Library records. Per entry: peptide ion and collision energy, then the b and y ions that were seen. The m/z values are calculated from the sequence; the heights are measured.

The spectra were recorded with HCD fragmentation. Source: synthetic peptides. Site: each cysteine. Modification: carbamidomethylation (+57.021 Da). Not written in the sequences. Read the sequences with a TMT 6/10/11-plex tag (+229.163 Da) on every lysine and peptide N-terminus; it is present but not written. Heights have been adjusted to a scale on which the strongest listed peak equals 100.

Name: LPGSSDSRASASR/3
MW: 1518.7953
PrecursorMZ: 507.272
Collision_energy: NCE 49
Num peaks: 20
175.119 72 y(1)
246.132 1 y(5)^2
262.151 10 y(2)
324.183 5 y(6)^2
333.188 12 y(3)
343.254 94 b(1)
367.699 100 y(7)^2
420.220 36 y(4)
425.212 2 y(8)^2
440.307 4 b(2)
491.257 66 y(5)
497.328 19 b(3)
515.280 2 b(8)^2
540.755 2 y(11)^2
584.361 9 b(4)
589.281 23 y(12)^2
594.315 1 b(10)^2
671.393 3 b(5)
734.390 2 y(7)
786.419 6 b(6)

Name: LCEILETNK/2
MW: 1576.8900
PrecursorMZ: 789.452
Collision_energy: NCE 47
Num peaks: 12
343.254 57 b(1)
376.276 25 y(1)
490.319 17 y(2)
503.285 50 b(2)
591.366 19 y(3)
632.328 100 b(3)
720.409 9 y(4)
745.412 31 b(4)
833.493 6 y(5)
858.496 11 b(5)
946.577 2 y(6)
987.538 6 b(6)

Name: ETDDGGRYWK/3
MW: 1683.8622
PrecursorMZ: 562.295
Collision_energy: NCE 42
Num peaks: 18
359.213 25 b(1)
363.213 2 y(3)^2
376.276 95 y(1)
441.263 2 y(4)^2
460.260 13 b(2)
469.774 3 y(5)^2
480.733 13 b(7)^2
498.285 100 y(6)^2
555.798 22 y(7)^2
575.287 56 b(3)
613.312 2 y(8)^2
655.304 5 b(9)^2
663.836 13 y(9)^2
690.314 62 b(4)
725.418 39 y(3)
747.336 11 b(5)
804.357 14 b(6)
1326.664 2 y(9)

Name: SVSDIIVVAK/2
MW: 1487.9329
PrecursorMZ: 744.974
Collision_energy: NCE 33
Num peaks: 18
317.202 30 b(1)
376.276 45 y(1)
416.271 30 b(2)
447.313 59 y(2)
503.303 13 b(3)
546.381 47 y(3)
618.330 100 b(4)
645.450 48 y(4)
731.414 54 b(5)
758.534 41 y(5)
844.498 47 b(6)
871.618 37 y(6)
943.566 36 b(7)
986.645 7 y(7)
1042.635 23 b(8)
1073.677 18 y(8)
1113.672 9 b(9)
1172.745 8 y(9)

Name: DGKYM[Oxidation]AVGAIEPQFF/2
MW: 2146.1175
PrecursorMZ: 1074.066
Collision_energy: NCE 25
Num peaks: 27
166.086 1 y(1)
313.155 4 y(2)
345.197 19 b(1)
441.213 4 y(3)
538.266 100 y(4)
620.344 7 b(7)^2
648.855 4 b(8)^2
667.309 10 y(5)
684.373 13 b(9)^2
740.915 24 b(10)^2
759.477 2 b(3)
780.393 2 y(6)
805.437 100 b(11)^2
853.963 8 b(12)^2
908.451 5 y(8)
917.992 44 b(13)^2
922.540 2 b(4)
991.526 41 b(14)^2
1007.520 1 y(9)
1069.575 3 b(5)
1140.612 3 b(6)
1239.681 11 b(7)
1296.702 2 b(8)
1367.739 6 b(9)
1480.823 11 b(10)
1609.866 26 b(11)
1802.935 1 y(14)

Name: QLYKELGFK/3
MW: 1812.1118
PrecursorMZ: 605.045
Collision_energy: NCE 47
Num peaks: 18
120.081 7 immonium F
358.229 100 b(1)
376.276 39 y(1)
471.313 40 b(2)
496.321 6 b(4)^2
523.344 14 y(2)
560.842 12 b(5)^2
580.366 32 y(3)
590.379 3 y(6)^2
617.384 3 b(6)^2
634.376 18 b(3)
645.895 2 b(7)^2
671.910 2 y(7)^2
693.450 18 y(4)
719.429 1 b(8)^2
728.452 3 y(8)^2
822.492 11 y(5)
1120.677 1 b(5)

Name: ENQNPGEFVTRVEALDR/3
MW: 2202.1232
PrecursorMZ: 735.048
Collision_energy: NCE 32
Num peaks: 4
175.119 100 y(1)
603.336 50 y(10)^2
715.357 50 b(4)
1015.013 75 b(16)^2